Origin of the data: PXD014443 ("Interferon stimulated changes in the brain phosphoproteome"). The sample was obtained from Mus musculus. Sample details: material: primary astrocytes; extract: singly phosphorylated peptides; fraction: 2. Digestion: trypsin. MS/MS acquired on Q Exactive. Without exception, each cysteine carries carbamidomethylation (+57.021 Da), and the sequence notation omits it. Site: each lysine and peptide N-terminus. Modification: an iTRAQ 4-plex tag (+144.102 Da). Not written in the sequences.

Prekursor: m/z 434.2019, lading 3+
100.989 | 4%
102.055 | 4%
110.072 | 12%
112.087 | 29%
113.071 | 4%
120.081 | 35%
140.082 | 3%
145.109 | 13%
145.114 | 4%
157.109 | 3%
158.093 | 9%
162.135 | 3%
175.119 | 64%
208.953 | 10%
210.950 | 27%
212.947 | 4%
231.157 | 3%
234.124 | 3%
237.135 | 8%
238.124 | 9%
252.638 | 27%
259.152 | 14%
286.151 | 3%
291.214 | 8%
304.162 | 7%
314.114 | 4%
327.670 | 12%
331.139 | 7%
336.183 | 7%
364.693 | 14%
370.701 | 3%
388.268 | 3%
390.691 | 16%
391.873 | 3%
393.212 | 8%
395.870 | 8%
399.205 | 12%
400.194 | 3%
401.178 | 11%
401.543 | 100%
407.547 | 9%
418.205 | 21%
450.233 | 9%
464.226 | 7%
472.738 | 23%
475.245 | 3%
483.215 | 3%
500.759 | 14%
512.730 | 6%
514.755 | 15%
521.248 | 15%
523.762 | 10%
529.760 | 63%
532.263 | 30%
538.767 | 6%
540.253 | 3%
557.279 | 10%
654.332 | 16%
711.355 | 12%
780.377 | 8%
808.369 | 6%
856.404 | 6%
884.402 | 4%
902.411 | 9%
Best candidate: NFS(+79.97)GPRNER
Confidence in the match: 99%
Runners-up: none in contention
Monoisotopic mass: 1299.5843 Da; Error: -0.3 ppm; Bonds covered: 6 of 8; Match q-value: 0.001; Species: Mus musculus; Precursor neutral mass: 1299.584 Da; Order taken from the database: F2-S3, P5-R6
Peak identities:
100.989 | 4% "unassigned"
102.055 | 4% "immonium E"
110.072 | 12% "unassigned"
112.087 | 29% "immonium R-NH3"
113.071 | 4% "unassigned"
120.081 | 35% "immonium F"
140.082 | 3% "unassigned"
145.109 | 13% "cleaved tag"
145.114 | 4% "unassigned"
157.109 | 3% "y1-H2O"
158.093 | 9% "y1-NH3"
162.135 | 3% "unassigned"
175.119 | 64% "y1"
208.953 | 10% "unassigned"
210.950 | 27% "unassigned"
212.947 | 4% "unassigned"
231.157 | 3% "a1"
234.124 | 3% "unassigned"
237.135 | 8% "unassigned"
238.124 | 9% "unassigned"
252.638 | 27% "unassigned"
259.152 | 14% "b1"
286.151 | 3% "y2-H2O"
291.214 | 8% "unassigned"
304.162 | 7% "y2"
314.114 | 4% "unassigned"
327.670 | 12% "y5-NH3^2"
331.139 | 7% "unassigned"
336.183 | 7% "y5^2"
364.693 | 14% "y6^2"
370.701 | 3% "unassigned"
388.268 | 3% "unassigned"
390.691 | 16% "unassigned"
391.873 | 3% "unassigned"
393.212 | 8% "b6-H3PO4^2"
395.870 | 8% "unassigned"
399.205 | 12% "y7-H3PO4^2"
400.194 | 3% "y3-H2O"
401.178 | 11% "y3-NH3"
401.543 | 100% "p-H3PO4^3"
407.547 | 9% "unassigned"
418.205 | 21% "y3"
450.233 | 9% "b7-H3PO4^2"
464.226 | 7% "unassigned"
472.738 | 23% "y8-H3PO4^2"
475.245 | 3% "b3-H3PO4"
483.215 | 3% "unassigned"
500.759 | 14% "unassigned"
512.730 | 6% "unassigned"
514.755 | 15% "b8-H3PO4^2"
521.248 | 15% "unassigned"
523.762 | 10% "unassigned"
529.760 | 63% "unassigned"
532.263 | 30% "b4-H3PO4"
538.767 | 6% "unassigned"
540.253 | 3% "unassigned"
557.279 | 10% "y4-NH3"
654.332 | 16% "y5-NH3"
711.355 | 12% "y6-NH3"
780.377 | 8% "unassigned"
808.369 | 6% "unassigned"
856.404 | 6% "unassigned"
884.402 | 4% "unassigned"
902.411 | 9% "unassigned"